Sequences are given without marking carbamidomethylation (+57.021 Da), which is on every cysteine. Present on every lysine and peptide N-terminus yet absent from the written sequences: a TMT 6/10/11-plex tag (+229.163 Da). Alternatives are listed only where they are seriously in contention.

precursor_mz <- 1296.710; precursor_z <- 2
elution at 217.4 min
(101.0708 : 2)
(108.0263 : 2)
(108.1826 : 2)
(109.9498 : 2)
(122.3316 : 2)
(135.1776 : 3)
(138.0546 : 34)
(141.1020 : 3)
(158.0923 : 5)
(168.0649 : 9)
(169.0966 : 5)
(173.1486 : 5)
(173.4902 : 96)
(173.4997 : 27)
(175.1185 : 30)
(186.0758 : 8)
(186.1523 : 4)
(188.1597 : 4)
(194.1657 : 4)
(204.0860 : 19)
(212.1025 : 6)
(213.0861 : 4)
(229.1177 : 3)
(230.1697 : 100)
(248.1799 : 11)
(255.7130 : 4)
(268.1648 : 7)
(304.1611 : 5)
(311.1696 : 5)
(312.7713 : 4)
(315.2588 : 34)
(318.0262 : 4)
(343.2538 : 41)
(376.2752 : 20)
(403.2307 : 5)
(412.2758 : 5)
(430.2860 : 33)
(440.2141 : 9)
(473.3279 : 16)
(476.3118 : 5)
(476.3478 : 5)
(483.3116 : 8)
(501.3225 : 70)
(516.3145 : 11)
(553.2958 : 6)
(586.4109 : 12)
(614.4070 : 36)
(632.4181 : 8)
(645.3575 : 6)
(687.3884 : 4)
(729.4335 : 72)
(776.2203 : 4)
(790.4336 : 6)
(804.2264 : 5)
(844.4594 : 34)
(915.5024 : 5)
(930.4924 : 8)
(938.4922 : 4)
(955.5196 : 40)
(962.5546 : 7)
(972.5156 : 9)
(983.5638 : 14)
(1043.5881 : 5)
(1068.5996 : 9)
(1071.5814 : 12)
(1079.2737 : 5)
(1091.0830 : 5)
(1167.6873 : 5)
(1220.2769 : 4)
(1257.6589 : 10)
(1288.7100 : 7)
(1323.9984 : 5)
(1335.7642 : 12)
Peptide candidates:
1. ISAIN[Deamidated]DAGVGEPAVIPNVEIVER (confidence 0.99)
Mods: deamidation on N5; Elemental formula: C111[13C]4H191N28[15N]O38; Calculated monoisotopic mass: 2591.4009 Da; Share of listed intensity explained: 65%; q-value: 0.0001; Measured neutral mass: 2591.405 Da; Order not fixed by the main ion series: G10-E11, P12-A13, P16-V18
Fragment matches:
ion	m/z
y1+	175.1185
y2+	304.1611
y3+	403.2307
y4+	516.3145
y5+	645.3575
y8+	955.5196
y9+	1068.5996
y10+	1167.6873
y12+	1335.7642
b1+	343.2538
b2+	430.2860
b3+	501.3225
b4+	614.4070
b5+	729.4335
b6+	844.4594
b7+	915.5024
b8+	972.5156
b9+	1071.5814
b11+	1257.6589
y1-NH3+	158.0923
y8-NH3+	938.4922
b2-H2O+	412.2758
b3-H2O+	483.3116
a1+	315.2588
a3+	473.3279
a4+	586.4109
a9+	1043.5881
internal PA-CO	141.1020
internal PA	169.0966
internal PN	212.1025
internal IN[Deamidated]	229.1177
internal PAV	268.1648
internal PNV	311.1696
internal PNVE	440.2141
internal PNVEI	553.2958
intact tag	230.1697

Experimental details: In terms of species, the sample is from Sus scrofa domesticus. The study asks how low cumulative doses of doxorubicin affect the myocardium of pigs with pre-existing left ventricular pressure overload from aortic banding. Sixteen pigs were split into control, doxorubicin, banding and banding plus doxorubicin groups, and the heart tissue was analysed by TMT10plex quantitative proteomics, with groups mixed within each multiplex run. The sample: strain: Large White; material: myocardial tissue. Cleavage enzyme: trypsin. Fragment spectra were generated by HCD and measured on Orbitrap Fusion.